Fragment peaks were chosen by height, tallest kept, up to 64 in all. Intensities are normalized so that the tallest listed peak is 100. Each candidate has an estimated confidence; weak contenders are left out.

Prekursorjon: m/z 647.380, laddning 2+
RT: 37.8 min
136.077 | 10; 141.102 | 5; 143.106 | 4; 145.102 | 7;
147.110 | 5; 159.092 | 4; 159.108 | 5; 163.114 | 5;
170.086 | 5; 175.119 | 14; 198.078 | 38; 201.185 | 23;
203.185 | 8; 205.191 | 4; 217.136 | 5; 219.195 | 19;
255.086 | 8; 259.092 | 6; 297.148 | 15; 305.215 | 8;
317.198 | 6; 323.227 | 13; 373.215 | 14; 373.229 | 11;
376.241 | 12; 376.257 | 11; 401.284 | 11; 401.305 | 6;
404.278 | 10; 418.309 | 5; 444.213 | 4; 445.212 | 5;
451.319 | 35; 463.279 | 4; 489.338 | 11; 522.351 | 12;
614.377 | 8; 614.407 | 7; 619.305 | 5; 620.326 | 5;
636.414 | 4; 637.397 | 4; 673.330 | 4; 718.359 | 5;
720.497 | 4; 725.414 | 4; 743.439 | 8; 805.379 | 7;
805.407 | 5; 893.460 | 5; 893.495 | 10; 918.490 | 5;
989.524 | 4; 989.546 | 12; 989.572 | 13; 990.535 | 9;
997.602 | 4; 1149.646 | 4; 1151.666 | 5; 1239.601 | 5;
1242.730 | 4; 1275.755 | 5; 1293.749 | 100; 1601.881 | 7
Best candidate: (+304.21)-GTLMADLLR - 0.85
Elemental formula: C49[13C]7H100N15[15N]O16S
Monoisotopic mass: 1292.7429 Da
Explained intensity: 23%
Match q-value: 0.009
Order not fixed by the main ion series: G1-T2, L3-D6
Matched peaks:
* 175.12 = y1+
* 305.22 = tag ion
* 401.28 = y3+
* 463.28 = b2+
* 893.46 = b6+
* 1293.75 = parent+

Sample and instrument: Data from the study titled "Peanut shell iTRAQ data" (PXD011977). Species of origin: Arachis hypogaea. Conditions of this sample: run type: fraction series; material: shell; extract: high-pH reversed-phase peptide fraction; itraq channels: mixed treatment conditions. Proteins were proteolysed with trypsin. Mass spectrometer used: TripleTOF 5600.